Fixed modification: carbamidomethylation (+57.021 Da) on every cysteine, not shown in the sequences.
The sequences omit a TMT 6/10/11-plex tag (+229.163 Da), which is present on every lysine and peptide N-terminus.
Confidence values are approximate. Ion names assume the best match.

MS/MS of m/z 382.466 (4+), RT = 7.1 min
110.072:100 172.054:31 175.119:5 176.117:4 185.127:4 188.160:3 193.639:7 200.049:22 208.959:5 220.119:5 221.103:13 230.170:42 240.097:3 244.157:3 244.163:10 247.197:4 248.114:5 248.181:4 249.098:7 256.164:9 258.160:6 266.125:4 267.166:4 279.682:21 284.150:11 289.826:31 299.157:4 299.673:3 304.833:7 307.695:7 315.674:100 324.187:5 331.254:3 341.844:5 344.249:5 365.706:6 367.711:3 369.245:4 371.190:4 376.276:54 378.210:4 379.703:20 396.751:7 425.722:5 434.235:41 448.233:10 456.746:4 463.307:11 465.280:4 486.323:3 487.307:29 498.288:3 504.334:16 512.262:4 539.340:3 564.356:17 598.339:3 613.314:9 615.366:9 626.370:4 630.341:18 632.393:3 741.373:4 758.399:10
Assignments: 376.276 -> y1 +K, 504.334 -> y2 +Q, 632.393 -> y3 +Q, 193.639 -> b1++ +R, 258.160 -> b2++ +E, 630.341 -> b3 +D, 315.674 -> b3++, 758.399 -> b4 +Q, 379.703 -> b4++, 448.233 -> b5++ +H, 299.157 -> b5+++, 512.262 -> b6++ +Q, 341.844 -> b6+++, 486.323 -> y2-H2O, 487.307 -> y2-NH3, 244.157 -> y2-NH3++, 615.366 -> y3-NH3, 498.288 -> b2-NH3, 613.314 -> b3-NH3, 741.373 -> b4-NH3, 371.190 -> b4-NH3++, 378.210 -> precursor-NH3++++, 266.125 -> QH internal, 110.072 -> imm. H, 230.170 -> whole tag
Match: REDQHQQK
Est. probability: 0.99
Elemental formula: C58[13C]8H109N19[15N]2O20 | From protein: Nuclear speckle splicing regulatory protein 1 (NSRP1, Q9H0G5) | Location: 316-323 | Protein's organism: Homo sapiens | Precursor neutral mass: 1525.835 Da

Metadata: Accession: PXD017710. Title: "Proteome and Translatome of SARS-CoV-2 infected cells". Organism of origin: Homo sapiens. Experimental condition: run type: fraction series; material: cells; fraction: 2. The peptides result from digestion with trypsin. The measurements used Q Exactive HF as the mass spectrometer and HCD for fragmentation.